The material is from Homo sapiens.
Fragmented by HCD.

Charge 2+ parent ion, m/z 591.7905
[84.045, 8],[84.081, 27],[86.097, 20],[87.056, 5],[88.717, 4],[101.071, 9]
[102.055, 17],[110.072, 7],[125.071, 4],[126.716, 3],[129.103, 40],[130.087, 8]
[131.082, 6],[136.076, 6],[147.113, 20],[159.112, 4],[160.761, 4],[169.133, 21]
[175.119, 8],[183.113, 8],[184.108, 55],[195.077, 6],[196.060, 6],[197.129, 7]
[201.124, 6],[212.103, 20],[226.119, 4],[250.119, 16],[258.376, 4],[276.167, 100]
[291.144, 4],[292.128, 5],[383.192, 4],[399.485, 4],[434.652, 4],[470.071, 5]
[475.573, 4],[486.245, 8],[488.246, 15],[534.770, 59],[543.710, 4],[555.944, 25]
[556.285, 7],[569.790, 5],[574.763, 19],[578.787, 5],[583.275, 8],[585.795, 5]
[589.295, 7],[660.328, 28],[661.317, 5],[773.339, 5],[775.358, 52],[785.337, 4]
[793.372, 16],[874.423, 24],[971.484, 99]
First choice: NPPVDATPDTR [99%]
Mods: none; Error: -1.0 ppm; Matched intensity: 61%; Source protein: DDB1- and CUL4-associated factor 11 (DCAF11, Q8TEB1); Residues: 92-102; Precursor neutral mass: 1181.566 Da
Interpreted peaks: a1 87.056 | int PV-CO 169.133 | y1 175.119 | a2 184.108 | b2-NH3 195.077 | int PV 197.129 | b2 212.103 | y2 276.167 | b3-H2O 291.144 | b3-NH3 292.128 | int PVDA 383.192 | y9 2+ 486.245 | y4 488.246 | y10 2+ 534.770 | parent-NH3 2+ 583.275 | y5 589.295 | y6 660.328 | y7 775.358 | y8 874.423 | y9 971.484